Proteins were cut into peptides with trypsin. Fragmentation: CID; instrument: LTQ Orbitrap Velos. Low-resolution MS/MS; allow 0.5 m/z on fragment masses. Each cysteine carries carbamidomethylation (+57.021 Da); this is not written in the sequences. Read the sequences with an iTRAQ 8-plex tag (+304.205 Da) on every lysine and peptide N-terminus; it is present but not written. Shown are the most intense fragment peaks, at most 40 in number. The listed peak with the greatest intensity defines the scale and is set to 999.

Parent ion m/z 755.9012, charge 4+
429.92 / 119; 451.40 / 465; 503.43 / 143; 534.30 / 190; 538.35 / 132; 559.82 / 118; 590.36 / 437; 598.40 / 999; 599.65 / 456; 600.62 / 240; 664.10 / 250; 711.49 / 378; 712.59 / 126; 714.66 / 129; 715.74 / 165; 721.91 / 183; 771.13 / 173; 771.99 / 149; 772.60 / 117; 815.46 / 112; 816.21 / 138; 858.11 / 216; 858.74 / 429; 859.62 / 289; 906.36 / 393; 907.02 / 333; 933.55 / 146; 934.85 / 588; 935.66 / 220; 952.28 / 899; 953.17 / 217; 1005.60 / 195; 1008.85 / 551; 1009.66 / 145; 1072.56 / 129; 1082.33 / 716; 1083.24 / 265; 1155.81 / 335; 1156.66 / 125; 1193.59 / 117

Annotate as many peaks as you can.
y1 at 451.40, y2 at 598.40, y3 at 711.49, y4(2+) at 429.92, y5 at 1005.60, y5(2+) at 503.43, y6(2+) at 559.82, b3 at 590.36, b10(2+) at 664.10, b11(2+) at 714.66, b13(2+) at 815.46, b16(2+) at 952.28, b17(2+) at 1008.85, b18(2+) at 1082.33, b19(2+) at 1155.81, y4 or b14(2+) at 858.74, y3 isotope at 712.59

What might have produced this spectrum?
GLDPERIIGATDSSGELM(ox)FLM(ox)K
Confidence in the match: very strong, 99%

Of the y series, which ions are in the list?
y1, y2, y3, y4, y5 and y6.

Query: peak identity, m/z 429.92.
It is y4(2+) at m/z 429.92: the last 4 residues (FLMK), charge 2+.

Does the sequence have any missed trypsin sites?
Yes, 1: after R6.

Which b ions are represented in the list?
b3, b10, b11, b13, b16, b17, b18 and b19.